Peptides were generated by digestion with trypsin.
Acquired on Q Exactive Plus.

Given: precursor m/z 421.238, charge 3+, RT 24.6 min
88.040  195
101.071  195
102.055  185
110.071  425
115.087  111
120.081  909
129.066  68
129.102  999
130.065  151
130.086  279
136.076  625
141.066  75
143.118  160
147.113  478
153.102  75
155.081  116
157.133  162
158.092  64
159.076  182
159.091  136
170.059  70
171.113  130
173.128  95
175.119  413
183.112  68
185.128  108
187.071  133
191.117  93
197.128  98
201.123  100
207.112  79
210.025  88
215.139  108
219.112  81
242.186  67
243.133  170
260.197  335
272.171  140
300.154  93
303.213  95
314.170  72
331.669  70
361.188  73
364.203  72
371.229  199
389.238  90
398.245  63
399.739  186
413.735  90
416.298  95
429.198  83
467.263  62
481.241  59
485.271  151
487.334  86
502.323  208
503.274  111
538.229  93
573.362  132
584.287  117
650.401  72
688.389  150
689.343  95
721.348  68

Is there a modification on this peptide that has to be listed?
Modifications to report: none.

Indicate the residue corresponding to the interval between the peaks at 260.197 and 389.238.
Difference 129.041, in line with glutamate (E) (residue mass 129.043).

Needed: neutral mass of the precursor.
With 1.00728 as the proton mass, (m/z − 1.00728) × 3 = 1260.692 Da.

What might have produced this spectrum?
KISSSADALEIK [99%]

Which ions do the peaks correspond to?
88.040,imm(D)
102.055,imm(E)
129.102,y1-H2O
130.086,y1-NH3
147.113,y1
242.186,b2
260.197,y2
300.154,internal-DAL
314.170,internal-ALE
371.229,y3-H2O
389.238,y3
398.245,b4-H2O
429.198,internal-DALE
485.271,b5-H2O
502.323,y4
573.362,y5
688.389,y6
689.343,b7

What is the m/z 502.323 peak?
m/z 502.323 represents y4, namely the last 4 residues (LEIK), charge 1+.

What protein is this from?
Thioredoxin domain-containing protein (PHATR_10518, B5Y5U2), residues 22 to 33.

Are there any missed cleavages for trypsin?
No cut occurred after K1, so the count is 1.